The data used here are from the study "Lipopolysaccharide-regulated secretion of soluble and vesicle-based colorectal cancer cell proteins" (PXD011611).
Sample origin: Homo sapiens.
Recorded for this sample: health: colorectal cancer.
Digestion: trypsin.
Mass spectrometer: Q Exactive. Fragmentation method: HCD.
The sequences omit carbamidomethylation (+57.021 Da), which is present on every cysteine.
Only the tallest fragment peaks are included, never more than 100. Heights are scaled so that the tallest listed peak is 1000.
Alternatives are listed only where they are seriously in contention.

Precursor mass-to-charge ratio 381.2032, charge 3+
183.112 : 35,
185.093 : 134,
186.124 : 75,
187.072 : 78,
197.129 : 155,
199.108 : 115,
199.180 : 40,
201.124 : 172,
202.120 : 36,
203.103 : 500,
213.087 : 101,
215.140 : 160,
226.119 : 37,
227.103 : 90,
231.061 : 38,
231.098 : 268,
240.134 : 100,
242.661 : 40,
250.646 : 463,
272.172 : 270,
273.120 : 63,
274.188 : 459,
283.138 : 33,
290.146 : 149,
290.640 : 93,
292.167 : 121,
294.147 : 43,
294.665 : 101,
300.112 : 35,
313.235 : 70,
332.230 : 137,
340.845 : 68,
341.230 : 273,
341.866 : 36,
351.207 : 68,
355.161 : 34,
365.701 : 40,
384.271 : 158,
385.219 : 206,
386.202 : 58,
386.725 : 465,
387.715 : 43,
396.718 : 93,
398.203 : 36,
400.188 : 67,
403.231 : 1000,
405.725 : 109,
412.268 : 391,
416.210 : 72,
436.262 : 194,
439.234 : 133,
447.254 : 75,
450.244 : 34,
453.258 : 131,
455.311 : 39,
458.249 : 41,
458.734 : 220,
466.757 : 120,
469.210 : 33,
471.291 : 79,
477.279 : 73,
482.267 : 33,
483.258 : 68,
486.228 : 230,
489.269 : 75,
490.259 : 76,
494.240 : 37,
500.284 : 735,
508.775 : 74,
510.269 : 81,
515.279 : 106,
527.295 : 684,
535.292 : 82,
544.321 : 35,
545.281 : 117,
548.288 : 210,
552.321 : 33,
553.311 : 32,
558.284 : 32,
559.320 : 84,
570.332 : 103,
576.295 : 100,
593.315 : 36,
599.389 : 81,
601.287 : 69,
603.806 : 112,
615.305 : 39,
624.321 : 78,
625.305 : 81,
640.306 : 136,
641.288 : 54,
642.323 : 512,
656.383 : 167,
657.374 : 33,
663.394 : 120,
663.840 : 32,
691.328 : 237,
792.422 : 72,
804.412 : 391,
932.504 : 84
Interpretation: RLAADDPEVR
Reliability: near certain, 99%
Modifications: none
Precursor mass error: -0.8 ppm
Share of listed intensity explained: 37%
Cleavages seen: 6 of 9
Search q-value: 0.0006
Taxon: Homo sapiens
Precursor neutral mass: 1140.588 Da
Residues whose order the peaks leave open: R1-A3, V9-R10
Peak annotations: 403.231 is y3, 500.284 is y4, 527.295 is b5, 642.323 is b6, 250.646 is y4²⁺, 274.188 is y2, 412.268 is b4, 341.230 is b3, 385.219 is y3-H2O, 384.271 is a4, 510.269 is b5-NH3, 313.235 is a3, 483.258 is y4-NH3, 386.202 is y3-NH3, 615.305 is y5, 202.120 is y3²⁺